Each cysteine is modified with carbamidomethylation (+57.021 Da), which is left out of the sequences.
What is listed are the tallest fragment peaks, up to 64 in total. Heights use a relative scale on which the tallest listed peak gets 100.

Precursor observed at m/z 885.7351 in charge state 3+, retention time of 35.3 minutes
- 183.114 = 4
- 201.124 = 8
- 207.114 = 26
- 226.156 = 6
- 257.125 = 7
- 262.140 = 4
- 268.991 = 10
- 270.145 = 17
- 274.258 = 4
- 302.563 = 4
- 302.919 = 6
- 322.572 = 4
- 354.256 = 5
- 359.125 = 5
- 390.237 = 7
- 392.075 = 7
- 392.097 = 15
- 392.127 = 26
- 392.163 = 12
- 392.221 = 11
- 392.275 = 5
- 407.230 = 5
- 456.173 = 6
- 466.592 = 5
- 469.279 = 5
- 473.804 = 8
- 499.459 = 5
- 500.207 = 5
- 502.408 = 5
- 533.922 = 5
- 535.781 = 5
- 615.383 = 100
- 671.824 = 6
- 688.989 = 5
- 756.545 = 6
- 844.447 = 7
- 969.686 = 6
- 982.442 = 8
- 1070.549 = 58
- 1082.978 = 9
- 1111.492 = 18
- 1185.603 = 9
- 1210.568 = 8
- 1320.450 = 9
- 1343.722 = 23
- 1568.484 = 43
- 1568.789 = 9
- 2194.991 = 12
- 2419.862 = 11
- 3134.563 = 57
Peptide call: LSSFGNSDSAFDNENPENDPKKDK (confidence 0.90)
Modifications: none; Molecular formula: C111H167N31O45; Calculated mass: 2654.1732 Da; Matched intensity: 34%; Bonds covered: 6 of 23; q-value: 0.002; Measured neutral mass: 2654.183 Da; Order taken from the database: L1-S2, S3-N15, P16-E17, N18-D19, P20-K21, D23-K24
Fragment annotation:
183.114 → b2-H2O
201.124 → b2
262.140 → y2
270.145 → b3-H2O
390.237 → y3
456.173 → PEND internal
469.279 → DPKK internal
535.781 → y9^2+
615.383 → y5
844.447 → y7
1070.549 → y9

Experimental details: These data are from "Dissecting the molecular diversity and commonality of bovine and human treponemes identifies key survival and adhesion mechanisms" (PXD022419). Experimental condition: organism: Treponema phagedenis; material: cell pellet. The proteins underwent trypsin digestion. Data were collected on Q Exactive.